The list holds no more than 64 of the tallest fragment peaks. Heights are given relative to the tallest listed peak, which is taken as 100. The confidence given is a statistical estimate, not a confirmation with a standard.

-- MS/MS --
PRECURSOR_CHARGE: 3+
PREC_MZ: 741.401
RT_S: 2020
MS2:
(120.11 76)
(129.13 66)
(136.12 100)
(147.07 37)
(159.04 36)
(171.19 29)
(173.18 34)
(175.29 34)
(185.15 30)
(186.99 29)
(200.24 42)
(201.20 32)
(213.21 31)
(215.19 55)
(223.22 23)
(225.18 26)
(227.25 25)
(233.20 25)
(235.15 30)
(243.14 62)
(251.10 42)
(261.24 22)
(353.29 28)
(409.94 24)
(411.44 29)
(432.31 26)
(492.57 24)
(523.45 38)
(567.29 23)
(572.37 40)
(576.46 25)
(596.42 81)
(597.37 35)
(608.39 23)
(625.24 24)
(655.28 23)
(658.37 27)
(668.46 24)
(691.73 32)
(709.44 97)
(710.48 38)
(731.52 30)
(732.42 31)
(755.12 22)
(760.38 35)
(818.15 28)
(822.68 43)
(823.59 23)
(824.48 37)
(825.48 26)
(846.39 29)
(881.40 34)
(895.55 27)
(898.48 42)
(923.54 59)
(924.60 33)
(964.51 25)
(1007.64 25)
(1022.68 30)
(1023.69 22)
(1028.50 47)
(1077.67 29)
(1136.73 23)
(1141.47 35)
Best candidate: LFIGHGAQVYEGQIIGLHNR, confident
PTMs: none | Formula: C101H156N30O27 | Monoisotopic mass: 2221.1756 Da | Bond coverage: 9 of 19 | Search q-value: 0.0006 | Protein match: Large ribosomal subunit assembly factor BipA (bipA, P57508) | Residues: 510-529 | Neutral mass: 2221.181 Da | Residues whose order the peaks leave open: L1-F2, I3-Q8, G12-Q13, G16-N19
Fragment matches:
F immonium: 120.11
Y immonium: 136.12
y1: 175.29
a2: 233.20
b2: 261.24
y5: 596.42
y5 isotope: 597.37
b11++: 608.39
a7: 668.46
y6: 709.44
y6 isotope: 710.48
y13-H2O++: 755.12
y7: 822.68
y7 isotope: 823.59
b8: 824.48
a9: 895.55
b9: 923.54
b9 isotope: 924.60
y9: 1007.64
y10: 1136.73

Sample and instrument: Sample: Buchnera aphidicola str. APS (Acyrthosiphon pisum). Tests a procedure to isolate flagellum basal body complexes from the membrane of the aphid endosymbiont Buchnera aphidicola. Samples were taken at five successive purification steps (lysate, pH 10, first spin, third spin, final pellet) and analysed by proteomics to follow the enrichment of flagellum-related proteins. The peptides come from proteins digested with trypsin. Recorded on Orbitrap Fusion. Expect fragment mass errors of up to 0.5 m/z.